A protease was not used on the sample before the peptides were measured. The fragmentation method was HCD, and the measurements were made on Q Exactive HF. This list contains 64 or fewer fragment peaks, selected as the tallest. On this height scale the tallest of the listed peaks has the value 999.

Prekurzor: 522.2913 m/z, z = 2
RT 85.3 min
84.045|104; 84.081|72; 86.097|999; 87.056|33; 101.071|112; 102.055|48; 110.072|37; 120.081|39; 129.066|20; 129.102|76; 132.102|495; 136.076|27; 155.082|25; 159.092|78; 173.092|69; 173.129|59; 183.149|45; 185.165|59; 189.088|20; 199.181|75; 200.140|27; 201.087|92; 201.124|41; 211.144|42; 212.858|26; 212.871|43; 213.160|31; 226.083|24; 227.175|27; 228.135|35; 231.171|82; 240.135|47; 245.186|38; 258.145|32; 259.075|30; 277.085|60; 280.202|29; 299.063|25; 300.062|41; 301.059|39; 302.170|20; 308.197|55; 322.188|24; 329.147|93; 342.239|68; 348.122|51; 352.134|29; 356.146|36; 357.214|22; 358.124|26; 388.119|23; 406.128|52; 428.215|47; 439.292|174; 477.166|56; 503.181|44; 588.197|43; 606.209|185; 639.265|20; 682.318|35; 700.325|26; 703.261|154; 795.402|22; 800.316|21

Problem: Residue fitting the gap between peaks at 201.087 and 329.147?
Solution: Subtraction gives 128.060, which matches the residue mass of glutamine (Q) (128.059).

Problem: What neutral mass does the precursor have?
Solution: 1042.568 Da, calculated as (m/z − 1.00728) × 2.

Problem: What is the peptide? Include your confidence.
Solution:
1) AEQVQGSLVL, 0.99

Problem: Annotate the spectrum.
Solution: immonium E-H2O 84.045, immonium L/I 86.097, immonium Q 101.071, immonium E 102.055, y1 132.102, a2 173.092, internal SL-CO 173.129, internal QV-CO 200.140, b2 201.087, internal SL 201.124, y2-H2O 213.160, internal QV 228.135, y2 231.171, internal GSL-H2O 240.135, internal GSL 258.145, b3 329.147, internal GSLV 357.214, b4 428.215, b7-H2O 682.318, b7 700.325, b8-H2O 795.402